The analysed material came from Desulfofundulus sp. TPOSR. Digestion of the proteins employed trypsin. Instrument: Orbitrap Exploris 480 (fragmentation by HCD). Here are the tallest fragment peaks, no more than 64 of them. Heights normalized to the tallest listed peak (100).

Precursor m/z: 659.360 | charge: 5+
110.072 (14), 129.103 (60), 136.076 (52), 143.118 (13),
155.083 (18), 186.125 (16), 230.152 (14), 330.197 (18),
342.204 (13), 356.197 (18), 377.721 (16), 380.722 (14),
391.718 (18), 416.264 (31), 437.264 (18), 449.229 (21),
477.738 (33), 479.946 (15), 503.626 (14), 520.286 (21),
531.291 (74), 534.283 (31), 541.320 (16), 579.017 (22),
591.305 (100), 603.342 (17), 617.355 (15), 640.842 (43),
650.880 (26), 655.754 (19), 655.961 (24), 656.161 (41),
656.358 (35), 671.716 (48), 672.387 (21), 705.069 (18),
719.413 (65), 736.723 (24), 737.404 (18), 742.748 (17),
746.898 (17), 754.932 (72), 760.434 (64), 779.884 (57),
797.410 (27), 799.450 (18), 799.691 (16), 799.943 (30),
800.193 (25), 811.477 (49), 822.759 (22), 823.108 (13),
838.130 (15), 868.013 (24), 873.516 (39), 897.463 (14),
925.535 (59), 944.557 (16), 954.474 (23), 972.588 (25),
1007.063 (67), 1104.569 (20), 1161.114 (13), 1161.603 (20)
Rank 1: PGIKPMSADGLNVYDLLAHNTLVITKDAVAR [99%]
Elemental formula: C146H242N40O44S
Calculated mass: 3291.7649 Da
Intensity explained: 78%
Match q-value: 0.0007
Residues whose order the peaks leave open: P1-G2, I3-S7, N20-T21, A28-R31
Matched peaks:
mz,ion
110.072,imm(H)
136.076,imm(Y)
155.083,b2
230.152,int TK
330.197,y6^2
342.204,int DLL
356.197,b7^2
380.722,y7^2
391.718,b8^2
416.264,y4
437.264,y8^2
449.229,b9^2
477.738,b10^2
479.946,y13^3
503.626,y14^3
531.291,y5
534.283,b11^2
541.320,y15^3
579.017,y16^3
591.305,b12^2
617.355,y17^3
640.842,b13^2
650.880,y12^2
655.754,p-H2O^5
655.961,p-NH3^5
656.161,p-NH3^5 13C
656.358,p-NH3^5 13C2
671.716,y18^3
719.413,y13^2
736.723,b21^3
742.748,y20^3
754.932,y14^2
760.434,y7
779.884,b15^2
799.450,y22^3
811.477,y15^2
868.013,y16^2
873.516,y8
897.463,b9
925.535,y17^2
954.474,b10
972.588,y9
1007.063,y18^2
1104.569,b21^2
1161.114,b22^2